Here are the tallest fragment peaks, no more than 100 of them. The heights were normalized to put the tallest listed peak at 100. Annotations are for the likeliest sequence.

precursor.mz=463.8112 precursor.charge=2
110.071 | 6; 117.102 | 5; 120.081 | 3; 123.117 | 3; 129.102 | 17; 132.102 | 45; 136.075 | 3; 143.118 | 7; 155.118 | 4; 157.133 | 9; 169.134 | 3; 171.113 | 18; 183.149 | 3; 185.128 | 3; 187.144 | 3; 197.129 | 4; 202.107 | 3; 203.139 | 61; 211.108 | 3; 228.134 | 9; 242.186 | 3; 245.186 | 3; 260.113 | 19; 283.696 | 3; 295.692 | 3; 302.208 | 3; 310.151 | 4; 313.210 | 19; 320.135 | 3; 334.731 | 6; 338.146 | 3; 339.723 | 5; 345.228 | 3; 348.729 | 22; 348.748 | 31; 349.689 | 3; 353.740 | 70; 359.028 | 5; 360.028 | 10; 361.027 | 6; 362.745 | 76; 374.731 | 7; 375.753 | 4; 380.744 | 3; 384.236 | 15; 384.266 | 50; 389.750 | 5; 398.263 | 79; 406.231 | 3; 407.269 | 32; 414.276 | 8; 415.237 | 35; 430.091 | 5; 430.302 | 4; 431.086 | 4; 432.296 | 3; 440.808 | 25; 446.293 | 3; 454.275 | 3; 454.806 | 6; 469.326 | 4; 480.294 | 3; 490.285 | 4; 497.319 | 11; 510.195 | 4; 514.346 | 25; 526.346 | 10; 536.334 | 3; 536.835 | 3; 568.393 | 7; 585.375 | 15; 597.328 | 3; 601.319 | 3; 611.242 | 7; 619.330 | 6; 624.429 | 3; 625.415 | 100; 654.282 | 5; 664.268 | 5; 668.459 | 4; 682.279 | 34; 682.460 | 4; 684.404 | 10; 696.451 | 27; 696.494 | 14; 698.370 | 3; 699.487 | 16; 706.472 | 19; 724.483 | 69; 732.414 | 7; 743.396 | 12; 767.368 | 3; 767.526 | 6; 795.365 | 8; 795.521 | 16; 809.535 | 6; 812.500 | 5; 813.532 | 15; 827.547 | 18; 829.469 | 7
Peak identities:
132.102: y1
203.139: y2
302.208: y3
430.302: y4
699.487: y6
827.547: y7
414.276: y7++
228.134: b2
384.236: b3
497.319: b4
625.415: b5
313.210: b5++
724.483: b6
362.745: b6++
795.521: b7
398.263: b7++
185.128: y2-H2O
682.460: y6-NH3
211.108: b2-NH3
480.294: b4-NH3
706.472: b6-H2O
353.740: b6-H2O++
389.750: b7-NH3++
469.326: a4
767.526: a7
454.806: prec-H2O++
143.118: int. VA-CO
171.113: int. VA
242.186: int. LK
526.346: int. QRLK
Sequences that fit:
1) VQRLKVAL (firm)
Precursor mass error: +0.6 ppm
Matched intensity: 54%
Backbone bonds with an ion: 7 of 7
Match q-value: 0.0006
Protein match: Dual E2 ubiquitin-conjugating enzyme/E3 ubiquitin-protein ligase BIRC6 (BIRC6, Q9NR09)
Residues: 1991-1998
Observed mass: 925.608 Da

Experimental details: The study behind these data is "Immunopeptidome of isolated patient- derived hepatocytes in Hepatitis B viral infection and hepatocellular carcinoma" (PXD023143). Species sampled: Homo sapiens. The sample: extract: HLA-I bound peptides (immunoprecipitation). Digestion: none; peptides measured without protease treatment. Data were collected with HCD fragmentation on Orbitrap Fusion Lumos.